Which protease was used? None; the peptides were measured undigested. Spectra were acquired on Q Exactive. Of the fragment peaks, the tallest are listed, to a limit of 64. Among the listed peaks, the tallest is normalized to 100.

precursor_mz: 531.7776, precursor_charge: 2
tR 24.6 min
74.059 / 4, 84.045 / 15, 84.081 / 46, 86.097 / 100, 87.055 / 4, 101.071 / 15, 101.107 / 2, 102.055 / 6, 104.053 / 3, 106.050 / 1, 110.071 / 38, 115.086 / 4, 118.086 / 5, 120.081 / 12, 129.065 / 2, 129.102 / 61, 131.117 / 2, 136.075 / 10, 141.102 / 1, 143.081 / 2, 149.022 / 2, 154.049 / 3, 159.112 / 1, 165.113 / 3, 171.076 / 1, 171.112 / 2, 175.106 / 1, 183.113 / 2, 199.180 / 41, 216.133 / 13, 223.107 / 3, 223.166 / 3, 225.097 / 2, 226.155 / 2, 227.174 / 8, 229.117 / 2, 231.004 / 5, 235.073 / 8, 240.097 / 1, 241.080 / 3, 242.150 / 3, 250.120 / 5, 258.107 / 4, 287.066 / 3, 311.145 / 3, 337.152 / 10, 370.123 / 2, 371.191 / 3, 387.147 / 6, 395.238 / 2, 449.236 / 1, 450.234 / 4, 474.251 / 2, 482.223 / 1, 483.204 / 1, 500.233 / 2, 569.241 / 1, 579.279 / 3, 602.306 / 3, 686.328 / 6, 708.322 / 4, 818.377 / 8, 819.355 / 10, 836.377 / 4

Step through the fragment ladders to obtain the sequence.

Precursor m/z 531.7776, charge 2+, neutral mass 1061.541 Da.

With water plus a proton (19.018) as the starting point, the y ladder from the C-terminus reads:
y2 250.120: +231.102 = possibly C + K (order not shown)
y3 337.152: +87.032 = S
y4 450.234: +113.082 = L/I
y5 579.279: +129.045 = E
y6 708.322: +129.043 = E
y7 836.377: +128.055 = Q
Gap between the last y ion and the whole peptide (MH+): 226.17 = possibly L/I + L/I

That gives <gap 226.17>QEELS<gap 231.102>; these steps do not settle the rest. Any L could be I.

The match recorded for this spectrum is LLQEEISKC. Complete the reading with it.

LL weighs 226.168, for the gap of 226.17.
KC weighs 231.104, for the gap of 231.102.
Total: 1061.543 Da calculated, 1061.541 Da from the precursor.

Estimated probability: 99%
Peaks accounted for: {"imm(E-H2O)": 84.045, "imm(K-NH3)": 84.081, "imm(L/I)": 86.097, "imm(Q)": 101.071, "imm(K)": 101.107, "imm(E)": 102.055, "a(2)": 199.180, "b(2)": 227.174, "y(2)": 250.120, "y(3)": 337.152, "LQE internal": 371.191, "QEE internal": 387.147, "y(4)": 450.234, "LQEE internal": 500.233, "y(5)": 579.279, "y(6)": 708.322, "y(7)-NH3": 819.355, "y(7)": 836.377}